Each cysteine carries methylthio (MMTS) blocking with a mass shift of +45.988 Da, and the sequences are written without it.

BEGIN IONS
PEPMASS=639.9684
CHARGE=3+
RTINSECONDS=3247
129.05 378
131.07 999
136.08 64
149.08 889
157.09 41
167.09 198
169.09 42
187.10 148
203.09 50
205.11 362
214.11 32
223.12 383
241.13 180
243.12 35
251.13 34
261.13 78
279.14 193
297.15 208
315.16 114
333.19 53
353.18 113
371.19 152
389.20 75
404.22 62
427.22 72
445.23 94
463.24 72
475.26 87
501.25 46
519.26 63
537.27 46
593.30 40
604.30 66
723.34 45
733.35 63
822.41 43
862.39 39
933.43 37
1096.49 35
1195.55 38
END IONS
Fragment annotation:
- y3+, 333.19
- y4+, 404.22
- y5+, 475.26
- y6+, 604.30
- y7+, 733.35
- y8+, 862.39
- y9+, 933.43
- y10+, 1096.49
- y11+, 1195.55
- b7+, 723.34
- b8+, 822.41
- immonium Y, 136.08
Possible identities: {"LDGNSHVVYAEEEAAGTR": "high, 90%"}
Mods: none
Molecular formula: C80H124N24O31
Monoisotopic mass: 1916.8864 Da
Error: -1.6 ppm
Explained intensity: 11%
Bond coverage: 9 of 17
Termini: one end was not made by the enzyme

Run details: The sample is from Marchantia polymorpha. Proteins were cut into peptides with trypsin. Instrument: Orbitrap Exploris 480; fragmentation: HCD.